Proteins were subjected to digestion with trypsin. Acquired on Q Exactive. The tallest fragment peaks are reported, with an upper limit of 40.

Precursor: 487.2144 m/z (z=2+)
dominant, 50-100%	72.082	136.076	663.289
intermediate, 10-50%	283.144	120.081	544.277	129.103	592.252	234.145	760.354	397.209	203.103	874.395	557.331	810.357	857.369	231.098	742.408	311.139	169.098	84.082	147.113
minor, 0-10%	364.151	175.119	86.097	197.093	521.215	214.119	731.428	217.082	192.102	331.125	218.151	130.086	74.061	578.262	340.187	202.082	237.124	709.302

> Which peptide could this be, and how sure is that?
YFAAAC[Carbamidomethyl]DR (prob. 99%)

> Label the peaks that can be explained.
immonium F (120.08) | immonium Y (136.08) | y(1) (175.12) | a(2) (283.14) | b(2) (311.14) | y(4) (521.22) | y(5) (592.25) | y(6) (663.29) | y(7) (810.36)
Looks chimeric with: VNSEFYSK/2 at m/z 487.24, with y(1) (147.11) | b(2) (214.12) | y(2) (234.15) | y(3) (397.21) | y(4) (544.28) | y(6) (760.35) | y(7) (874.40)